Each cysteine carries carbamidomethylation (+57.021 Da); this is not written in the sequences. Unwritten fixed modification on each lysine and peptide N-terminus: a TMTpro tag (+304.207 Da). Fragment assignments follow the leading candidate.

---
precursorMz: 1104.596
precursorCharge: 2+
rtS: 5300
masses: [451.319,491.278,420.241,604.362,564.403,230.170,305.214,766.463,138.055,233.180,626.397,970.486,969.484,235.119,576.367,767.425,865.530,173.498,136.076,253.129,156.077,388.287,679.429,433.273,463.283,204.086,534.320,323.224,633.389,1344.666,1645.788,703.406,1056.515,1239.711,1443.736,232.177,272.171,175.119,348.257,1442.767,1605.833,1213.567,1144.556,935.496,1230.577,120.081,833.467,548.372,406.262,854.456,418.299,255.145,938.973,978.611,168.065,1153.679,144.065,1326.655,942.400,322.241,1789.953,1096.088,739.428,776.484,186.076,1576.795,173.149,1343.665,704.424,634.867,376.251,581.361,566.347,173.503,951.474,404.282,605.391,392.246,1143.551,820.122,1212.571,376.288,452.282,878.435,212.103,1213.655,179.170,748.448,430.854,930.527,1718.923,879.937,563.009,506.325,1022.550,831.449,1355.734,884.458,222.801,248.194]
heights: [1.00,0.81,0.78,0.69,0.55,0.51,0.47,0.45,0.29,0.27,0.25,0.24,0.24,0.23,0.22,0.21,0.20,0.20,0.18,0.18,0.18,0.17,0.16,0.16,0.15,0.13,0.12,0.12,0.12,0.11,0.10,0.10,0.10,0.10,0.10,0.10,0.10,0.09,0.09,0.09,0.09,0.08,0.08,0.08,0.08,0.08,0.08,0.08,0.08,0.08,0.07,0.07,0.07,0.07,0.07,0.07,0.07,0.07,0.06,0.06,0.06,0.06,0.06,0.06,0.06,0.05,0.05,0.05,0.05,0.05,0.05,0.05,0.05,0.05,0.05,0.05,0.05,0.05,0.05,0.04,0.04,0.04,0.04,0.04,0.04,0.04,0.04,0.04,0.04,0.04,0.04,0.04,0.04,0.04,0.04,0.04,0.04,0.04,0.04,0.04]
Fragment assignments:
- y1, 451.319
- y2, 564.403
- y3, 679.429
- y4, 766.463
- y5, 865.530
- y6, 978.611
- y9, 1239.711
- b1, 420.241
- b2, 491.278
- b3, 604.362
- b4, 767.425
- b5, 854.456
- b6, 969.484
- b7, 1056.515
- b8, 1143.551
- b9, 1230.577
- b10, 1343.665
- y4-H2O, 748.448
- b6-H2O, 951.474
- b9-H2O, 1212.571
- a1, 392.246
- a2, 463.283
- a3, 576.367
- a4, 739.428
- prec-NH3 2+, 1096.088
- imm Y, 136.076
- tag ion, 305.214
- b6 iso1, 970.486
Match: DAIYSDSSSLVSDLK
ID confidence: 99%
PTMs: only the fixed ones; Share of listed intensity explained: 53%; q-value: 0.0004; Observed mass: 2207.177 Da

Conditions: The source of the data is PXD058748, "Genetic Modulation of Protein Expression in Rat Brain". Taxon: Rattus norvegicus. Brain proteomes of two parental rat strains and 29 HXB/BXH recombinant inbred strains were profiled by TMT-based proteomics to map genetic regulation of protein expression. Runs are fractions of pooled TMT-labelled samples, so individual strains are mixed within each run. For digestion, trypsin was used. Note that the data were acquired on Orbitrap Fusion with HCD fragmentation.